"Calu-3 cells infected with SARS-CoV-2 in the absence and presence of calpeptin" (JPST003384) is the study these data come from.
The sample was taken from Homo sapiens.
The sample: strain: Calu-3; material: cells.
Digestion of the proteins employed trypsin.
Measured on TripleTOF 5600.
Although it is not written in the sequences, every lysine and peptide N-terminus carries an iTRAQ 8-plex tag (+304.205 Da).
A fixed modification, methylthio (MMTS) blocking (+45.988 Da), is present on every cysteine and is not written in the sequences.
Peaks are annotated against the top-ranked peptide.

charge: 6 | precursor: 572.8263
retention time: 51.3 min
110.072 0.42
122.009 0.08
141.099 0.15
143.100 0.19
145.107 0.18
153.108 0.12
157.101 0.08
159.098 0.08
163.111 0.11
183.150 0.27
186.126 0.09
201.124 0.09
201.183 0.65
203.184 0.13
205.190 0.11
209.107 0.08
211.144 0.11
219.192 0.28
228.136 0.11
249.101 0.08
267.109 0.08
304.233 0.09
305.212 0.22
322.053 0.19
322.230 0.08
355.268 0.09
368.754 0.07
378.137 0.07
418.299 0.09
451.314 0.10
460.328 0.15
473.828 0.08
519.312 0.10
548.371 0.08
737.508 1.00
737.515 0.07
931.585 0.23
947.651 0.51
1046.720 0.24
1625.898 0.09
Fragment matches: 451.314 y1; 548.371 y2; 1625.898 y11; 737.515 b1; 947.651 b3; 1046.720 b4; 322.053 int. CGD; 110.072 imm(H); 305.212 tag ion
Top hit: KPLVLCGDLNVAHEEIDLRNPK
ID confidence: probable, 90%
Elemental formula: C130[13C]21H255N40[15N]3O42S2
Monoisotopic mass: 3430.9197 Da
Share of listed intensity explained: 27%
Bond coverage: 6 of 21
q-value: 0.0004
Protein: DNA repair nuclease/redox regulator APEX1 (APEX1, P27695)
Organism: Homo sapiens
Residues whose order the peaks leave open: P2-L3, L5-V11, A12-N20